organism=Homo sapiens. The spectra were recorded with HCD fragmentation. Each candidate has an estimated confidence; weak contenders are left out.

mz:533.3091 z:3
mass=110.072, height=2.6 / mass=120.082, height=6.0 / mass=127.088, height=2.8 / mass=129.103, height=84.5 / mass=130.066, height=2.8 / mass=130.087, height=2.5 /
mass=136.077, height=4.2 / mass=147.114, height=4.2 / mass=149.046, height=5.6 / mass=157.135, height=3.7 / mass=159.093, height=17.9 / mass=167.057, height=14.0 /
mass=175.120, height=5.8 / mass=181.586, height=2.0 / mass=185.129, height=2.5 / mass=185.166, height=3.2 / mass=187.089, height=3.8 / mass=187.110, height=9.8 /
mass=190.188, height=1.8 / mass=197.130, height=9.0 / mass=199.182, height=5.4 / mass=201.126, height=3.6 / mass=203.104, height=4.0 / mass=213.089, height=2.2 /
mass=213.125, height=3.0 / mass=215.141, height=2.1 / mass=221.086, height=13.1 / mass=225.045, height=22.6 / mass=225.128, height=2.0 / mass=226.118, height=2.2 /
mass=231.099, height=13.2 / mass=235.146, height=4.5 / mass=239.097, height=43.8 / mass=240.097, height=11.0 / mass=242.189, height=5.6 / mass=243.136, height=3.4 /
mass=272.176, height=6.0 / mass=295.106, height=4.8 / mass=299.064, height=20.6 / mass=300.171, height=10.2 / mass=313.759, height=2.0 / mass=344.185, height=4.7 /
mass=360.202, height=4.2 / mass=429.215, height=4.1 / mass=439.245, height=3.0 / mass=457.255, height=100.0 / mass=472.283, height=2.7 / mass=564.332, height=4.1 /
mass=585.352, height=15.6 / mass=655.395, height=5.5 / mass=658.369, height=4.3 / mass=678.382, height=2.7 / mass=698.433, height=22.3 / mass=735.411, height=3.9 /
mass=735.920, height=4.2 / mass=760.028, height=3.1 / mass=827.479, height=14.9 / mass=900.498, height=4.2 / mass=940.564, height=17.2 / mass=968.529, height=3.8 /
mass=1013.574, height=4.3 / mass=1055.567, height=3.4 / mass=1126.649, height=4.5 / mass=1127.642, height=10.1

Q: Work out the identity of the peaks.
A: 175.12 (y1), 360.20 (y3), 457.26 (y4), 585.35 (y5), 698.43 (y6), 827.48 (y7), 940.56 (y8), 1126.65 (y9), 735.41 (y12++), 472.28 (b4), 1013.57 (b8), 439.25 (y4-H2O), 213.13 (b2-NH3), 344.19 (internal TEI), 429.22 (internal EIW), 159.09 (imm(W))

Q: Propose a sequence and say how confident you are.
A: {"KTEIWLELKPQGR": "very strong"}

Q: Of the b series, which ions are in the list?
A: b4 and b8.